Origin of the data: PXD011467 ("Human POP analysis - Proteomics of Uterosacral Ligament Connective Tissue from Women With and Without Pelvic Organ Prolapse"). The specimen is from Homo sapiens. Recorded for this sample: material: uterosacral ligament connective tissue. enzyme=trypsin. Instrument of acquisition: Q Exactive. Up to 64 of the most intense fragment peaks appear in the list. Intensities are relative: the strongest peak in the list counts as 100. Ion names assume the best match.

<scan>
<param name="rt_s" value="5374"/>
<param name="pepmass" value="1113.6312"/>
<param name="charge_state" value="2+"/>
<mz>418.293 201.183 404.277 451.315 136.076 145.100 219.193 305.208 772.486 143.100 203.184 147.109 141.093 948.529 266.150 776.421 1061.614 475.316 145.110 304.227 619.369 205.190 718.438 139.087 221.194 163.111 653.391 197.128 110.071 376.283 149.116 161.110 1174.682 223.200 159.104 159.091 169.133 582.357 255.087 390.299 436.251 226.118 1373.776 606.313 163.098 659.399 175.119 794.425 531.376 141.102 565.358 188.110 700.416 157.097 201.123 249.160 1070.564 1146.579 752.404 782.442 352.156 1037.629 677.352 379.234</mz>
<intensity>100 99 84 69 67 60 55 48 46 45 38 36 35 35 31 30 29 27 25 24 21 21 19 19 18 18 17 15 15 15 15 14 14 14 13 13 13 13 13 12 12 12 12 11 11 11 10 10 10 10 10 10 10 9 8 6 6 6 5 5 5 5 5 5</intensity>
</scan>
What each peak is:
y1: 451.315
y2: 582.357
y3: 653.391
y4: 782.442
b1: 404.277
b2: 475.316
b4: 619.369
b5: 718.438
b7: 948.529
b8: 1061.614
b9: 1174.682
b11: 1373.776
b5-H2O: 700.416
a1: 376.283
Ranked matches:
1. [iTRAQ8plex]-VAGSVTELIQAAEAMK[iTRAQ8plex]	0.99
PTMs: an iTRAQ 8-plex tag on the N-terminus and an iTRAQ 8-plex tag on K16
Calculated monoisotopic mass: 2225.2551 Da
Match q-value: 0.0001
Protein match: Talin-1 (TLN1, Q9Y490)
Position in protein: 2276-2291
Species: Homo sapiens